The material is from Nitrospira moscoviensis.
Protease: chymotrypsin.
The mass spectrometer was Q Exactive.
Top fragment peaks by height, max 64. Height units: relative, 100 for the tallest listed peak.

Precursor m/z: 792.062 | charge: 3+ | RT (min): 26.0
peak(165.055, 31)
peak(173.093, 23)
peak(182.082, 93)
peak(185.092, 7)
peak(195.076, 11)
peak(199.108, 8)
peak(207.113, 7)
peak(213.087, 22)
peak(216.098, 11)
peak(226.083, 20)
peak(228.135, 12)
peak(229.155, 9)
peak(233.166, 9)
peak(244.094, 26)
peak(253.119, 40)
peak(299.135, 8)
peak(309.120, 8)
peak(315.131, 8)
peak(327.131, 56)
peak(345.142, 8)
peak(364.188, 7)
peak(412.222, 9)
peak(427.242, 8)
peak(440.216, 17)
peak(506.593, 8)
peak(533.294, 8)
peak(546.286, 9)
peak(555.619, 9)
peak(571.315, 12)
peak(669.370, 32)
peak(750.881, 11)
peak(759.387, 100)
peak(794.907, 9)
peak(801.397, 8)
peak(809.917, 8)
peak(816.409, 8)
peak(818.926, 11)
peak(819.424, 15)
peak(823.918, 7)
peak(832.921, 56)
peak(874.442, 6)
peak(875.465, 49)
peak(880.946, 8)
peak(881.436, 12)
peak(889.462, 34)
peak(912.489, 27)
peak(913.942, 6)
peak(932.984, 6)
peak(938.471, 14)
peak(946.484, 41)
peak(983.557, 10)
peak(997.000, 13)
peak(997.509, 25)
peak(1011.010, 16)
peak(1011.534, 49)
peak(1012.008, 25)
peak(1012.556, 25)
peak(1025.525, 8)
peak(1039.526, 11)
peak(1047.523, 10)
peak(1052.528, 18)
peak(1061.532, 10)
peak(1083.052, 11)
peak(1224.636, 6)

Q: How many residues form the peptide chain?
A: Length: 20 residues.

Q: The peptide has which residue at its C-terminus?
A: Tyrosine [Y].

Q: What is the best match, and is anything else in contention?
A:
1. VGNRIEMRKGNFDFINETAY | very high, 99%

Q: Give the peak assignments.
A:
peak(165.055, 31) [?]
peak(173.093, 23) [int TA]
peak(182.082, 93) [y1]
peak(185.092, 7) [?]
peak(195.076, 11) [?]
peak(199.108, 8) [?]
peak(207.113, 7) [?]
peak(213.087, 22) [?]
peak(216.098, 11) [int NE-CO]
peak(226.083, 20) [int NE-H2O]
peak(228.135, 12) [int IN]
peak(229.155, 9) [?]
peak(233.166, 9) [?]
peak(244.094, 26) [int NE]
peak(253.119, 40) [y2]
peak(299.135, 8) [?]
peak(309.120, 8) [?]
peak(315.131, 8) [?]
peak(327.131, 56) [int NET-H2O]
peak(345.142, 8) [int NET]
peak(364.188, 7) [?]
peak(412.222, 9) [?]
peak(427.242, 8) [b4]
peak(440.216, 17) [?]
peak(506.593, 8) [?]
peak(533.294, 8) [?]
peak(546.286, 9) [?]
peak(555.619, 9) [?]
peak(571.315, 12) [b10^2]
peak(669.370, 32) [b6]
peak(750.881, 11) [b13-NH3^2]
peak(759.387, 100) [b13^2]
peak(794.907, 9) [?]
peak(801.397, 8) [?]
peak(809.917, 8) [?]
peak(816.409, 8) [?]
peak(818.926, 11) [?]
peak(819.424, 15) [?]
peak(823.918, 7) [b14-H2O^2]
peak(832.921, 56) [b14^2]
peak(874.442, 6) [?]
peak(875.465, 49) [?]
peak(880.946, 8) [b15-NH3^2]
peak(881.436, 12) [?]
peak(889.462, 34) [b15^2]
peak(912.489, 27) [?]
peak(913.942, 6) [?]
peak(932.984, 6) [?]
peak(938.471, 14) [?]
peak(946.484, 41) [b16^2]
peak(983.557, 10) [?]
peak(997.000, 13) [?]
peak(997.509, 25) [?]
peak(1011.010, 16) [b17^2]
peak(1011.534, 49) [?]
peak(1012.008, 25) [?]
peak(1012.556, 25) [?]
peak(1025.525, 8) [?]
peak(1039.526, 11) [?]
peak(1047.523, 10) [?]
peak(1052.528, 18) [y17^2]
peak(1061.532, 10) [b18^2]
peak(1083.052, 11) [?]
peak(1224.636, 6) [?]

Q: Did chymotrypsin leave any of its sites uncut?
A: 2, after F12 and F14.

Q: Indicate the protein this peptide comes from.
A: Alginate export domain-containing protein (NITMOv2_4425, A0A0K2GIM6), residues 346 to 365.